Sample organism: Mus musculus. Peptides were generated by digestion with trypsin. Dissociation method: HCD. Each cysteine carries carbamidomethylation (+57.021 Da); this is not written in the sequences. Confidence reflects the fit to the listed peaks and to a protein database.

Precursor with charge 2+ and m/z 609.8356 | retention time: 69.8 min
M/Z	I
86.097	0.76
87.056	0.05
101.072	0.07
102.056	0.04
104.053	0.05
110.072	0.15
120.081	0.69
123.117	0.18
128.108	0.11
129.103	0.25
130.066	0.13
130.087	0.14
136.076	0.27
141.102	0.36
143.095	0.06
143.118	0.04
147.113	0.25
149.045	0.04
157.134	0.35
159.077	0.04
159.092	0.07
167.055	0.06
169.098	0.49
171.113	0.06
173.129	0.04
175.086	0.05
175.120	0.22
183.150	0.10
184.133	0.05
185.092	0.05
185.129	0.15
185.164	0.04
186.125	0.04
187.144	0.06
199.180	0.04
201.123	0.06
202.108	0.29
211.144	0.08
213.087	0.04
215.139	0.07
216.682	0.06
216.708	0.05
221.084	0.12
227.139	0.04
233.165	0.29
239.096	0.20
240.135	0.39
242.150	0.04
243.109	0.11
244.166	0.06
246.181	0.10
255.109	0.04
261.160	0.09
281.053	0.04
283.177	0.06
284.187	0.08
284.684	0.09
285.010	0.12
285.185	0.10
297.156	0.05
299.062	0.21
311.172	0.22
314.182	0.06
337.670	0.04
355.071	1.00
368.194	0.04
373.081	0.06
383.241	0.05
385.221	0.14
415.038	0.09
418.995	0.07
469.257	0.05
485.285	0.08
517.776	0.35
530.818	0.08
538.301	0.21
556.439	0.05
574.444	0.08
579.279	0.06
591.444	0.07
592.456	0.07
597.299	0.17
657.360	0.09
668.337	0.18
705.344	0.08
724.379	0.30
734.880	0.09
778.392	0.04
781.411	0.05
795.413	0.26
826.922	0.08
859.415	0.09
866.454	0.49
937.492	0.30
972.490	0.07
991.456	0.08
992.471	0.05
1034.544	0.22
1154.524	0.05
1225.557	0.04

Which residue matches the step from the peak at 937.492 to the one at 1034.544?
Gap: 97.052 | Match: proline (P) | Residue mass: 97.053

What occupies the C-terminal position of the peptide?
That is arginine (R).

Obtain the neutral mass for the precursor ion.
The neutral mass is 1217.657 Da, from (m/z − 1.00728) × 2.

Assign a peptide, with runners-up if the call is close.
ALPAAAWSLYR
How sure: firm, 99%

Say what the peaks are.
175.120 -> y1, 538.301 -> y4, 724.379 -> y5, 795.413 -> y6, 866.454 -> y7, 937.492 -> y8, 1034.544 -> y9, 517.776 -> y9++, 185.129 -> b2, 778.392 -> y6-NH3, 157.134 -> a2, 240.135 -> internal-PAA, 311.172 -> internal-PAAA, 86.097 -> L/I immonium, 136.076 -> Y immonium, 159.092 -> W immonium

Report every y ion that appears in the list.
y1, y4, y5, y6, y7, y8 and y9.